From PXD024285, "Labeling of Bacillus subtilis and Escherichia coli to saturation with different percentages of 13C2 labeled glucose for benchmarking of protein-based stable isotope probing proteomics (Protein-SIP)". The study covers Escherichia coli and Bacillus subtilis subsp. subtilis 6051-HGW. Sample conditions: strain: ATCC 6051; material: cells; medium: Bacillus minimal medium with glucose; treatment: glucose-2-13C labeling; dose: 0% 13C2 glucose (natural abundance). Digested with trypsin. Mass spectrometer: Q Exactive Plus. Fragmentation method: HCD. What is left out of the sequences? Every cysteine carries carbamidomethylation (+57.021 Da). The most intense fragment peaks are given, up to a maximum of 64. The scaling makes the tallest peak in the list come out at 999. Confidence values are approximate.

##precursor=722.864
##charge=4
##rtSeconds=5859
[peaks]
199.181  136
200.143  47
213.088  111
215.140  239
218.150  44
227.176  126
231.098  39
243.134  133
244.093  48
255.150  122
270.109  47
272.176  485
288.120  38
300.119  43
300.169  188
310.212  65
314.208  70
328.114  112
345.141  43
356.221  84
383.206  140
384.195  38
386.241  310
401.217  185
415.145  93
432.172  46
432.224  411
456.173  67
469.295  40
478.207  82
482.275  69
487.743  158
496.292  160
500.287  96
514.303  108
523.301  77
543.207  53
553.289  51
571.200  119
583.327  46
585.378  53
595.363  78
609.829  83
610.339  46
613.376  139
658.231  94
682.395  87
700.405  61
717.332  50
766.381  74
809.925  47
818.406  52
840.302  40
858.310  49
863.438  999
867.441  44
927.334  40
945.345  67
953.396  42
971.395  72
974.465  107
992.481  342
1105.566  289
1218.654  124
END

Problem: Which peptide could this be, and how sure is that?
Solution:
1) WITLVSPDDQDGTELLLEPNEHPAAK	0.99

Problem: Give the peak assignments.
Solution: 218.150 is y2 +AK; 386.241 is y4 +PA; 523.301 is y5 +H; 766.381 is y7 +NE; 863.438 is y8 +P; 432.224 is y8^2+; 992.481 is y9 +E; 1105.566 is y10 +L; 553.289 is y10^2+; 1218.654 is y11 +L; 609.829 is y11^2+; 809.925 is y15^2+; 867.441 is y16^2+ +D; 300.169 is b2 +WI; 401.217 is b3 +T; 514.303 is b4 +L; 613.376 is b5 +V; 700.405 is b6 +S; 974.465 is y9-H2O; 487.743 is y9-H2O^2+; 383.206 is b3-H2O; 496.292 is b4-H2O; 595.363 is b5-H2O; 682.395 is b6-H2O; 272.176 is a2; 585.378 is a5; 199.181 is internal LL-CO; 213.088 is internal PD; 215.140 is internal IT; 227.176 is internal LL; 231.098 is internal TE; 243.134 is internal EL; 244.093 is internal DQ; 270.109 is internal GTE-H2O; 288.120 is internal GTE; 300.119 is internal SPD; 314.208 is internal TLV; 328.114 is internal PDD; 356.221 is internal ELL; 415.145 is internal SPDD; 456.173 is internal PDDQ; 478.207 is internal PNEH; 571.200 is internal PDDQD

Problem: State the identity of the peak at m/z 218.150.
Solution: The annotation at m/z 218.150 is y2, which stands for the last 2 residues (AK), charge 1+.

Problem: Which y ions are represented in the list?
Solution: y2, y4, y5, y7, y8, y9, y10, y11, y15 and y16.

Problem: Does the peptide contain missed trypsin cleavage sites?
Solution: Count: 0.